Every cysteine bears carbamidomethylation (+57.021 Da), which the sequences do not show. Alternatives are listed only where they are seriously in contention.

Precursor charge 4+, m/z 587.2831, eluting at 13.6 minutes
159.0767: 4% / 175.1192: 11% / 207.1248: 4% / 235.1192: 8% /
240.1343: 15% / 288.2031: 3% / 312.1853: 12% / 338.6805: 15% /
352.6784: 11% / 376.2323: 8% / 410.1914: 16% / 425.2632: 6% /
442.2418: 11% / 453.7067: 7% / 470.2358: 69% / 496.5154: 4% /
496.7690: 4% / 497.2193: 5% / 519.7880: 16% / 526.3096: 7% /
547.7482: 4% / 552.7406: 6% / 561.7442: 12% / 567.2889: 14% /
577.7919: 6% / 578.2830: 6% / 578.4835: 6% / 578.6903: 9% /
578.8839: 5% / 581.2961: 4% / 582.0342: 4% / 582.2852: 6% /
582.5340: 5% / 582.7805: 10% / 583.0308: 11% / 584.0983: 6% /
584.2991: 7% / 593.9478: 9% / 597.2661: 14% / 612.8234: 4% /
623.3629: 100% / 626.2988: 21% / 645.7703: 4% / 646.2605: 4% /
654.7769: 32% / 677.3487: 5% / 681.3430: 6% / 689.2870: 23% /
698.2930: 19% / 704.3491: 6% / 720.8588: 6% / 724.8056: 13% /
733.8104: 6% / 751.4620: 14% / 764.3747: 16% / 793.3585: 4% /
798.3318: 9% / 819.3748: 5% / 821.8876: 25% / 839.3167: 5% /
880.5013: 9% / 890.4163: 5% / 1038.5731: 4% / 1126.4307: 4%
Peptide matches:
* RSPEPHDSSEADSAEKPTHIR, probability 99%
PTMs: none; Chemical formula: C96H152N32O37; Monoisotopic mass: 2345.0996 Da; Precursor error: +1.6 ppm; Cleavages seen: 17 of 20; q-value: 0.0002; Neutral mass: 2345.103 Da
Fragment ions: 623.3629 -> y5, 470.2358 -> b4, 654.7769 -> b12^2, 821.8876 -> y15^2, 689.2870 -> b13-18^2, 626.2988 -> y17^3, 698.2930 -> b13^2, 410.1914 -> b7^2, 519.7880 -> y9^2, 764.3747 -> y14^2, 597.2661 -> b11^2, 567.2889 -> b5, 751.4620 -> y6, 724.8056 -> b14-18^2, 312.1853 -> y5^2, 561.7442 -> b10^2, 175.1192 -> y1, 442.2418 -> a4, 352.6784 -> b6^2, 583.0308 -> p-17^4, 582.7805 -> p-18^4, 593.9478 -> y16^3, 880.5013 -> y7, 798.3318 -> b15^2, 235.1192 -> int. PH, 376.2323 -> y6^2, 453.7067 -> b8^2, 526.3096 -> y4, 733.8104 -> b14^2, 425.2632 -> y3, 704.3491 -> b6, 552.7406 -> b10-18^2, 720.8588 -> y13^2, 890.4163 -> y16^2, 819.3748 -> b7, 497.2193 -> b9^2, 677.3487 -> y12^2, 1038.5731 -> y9, 612.8234 -> y11^2, 645.7703 -> b12-18^2, 646.2605 -> b12-17^2, 159.0767 -> int. SA, 207.1248 -> int. PH-28, 288.2031 -> y2

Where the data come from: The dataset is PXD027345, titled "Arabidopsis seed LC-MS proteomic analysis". Organism of origin: Arabidopsis thaliana. Recorded for this sample: strain: Columbia-0; material: germinating seeds; genotype: wild type; extract: total protein, chloroform/methanol precipitation, tryptic digest. enzyme=trypsin. Measured on Q Exactive HF (HCD).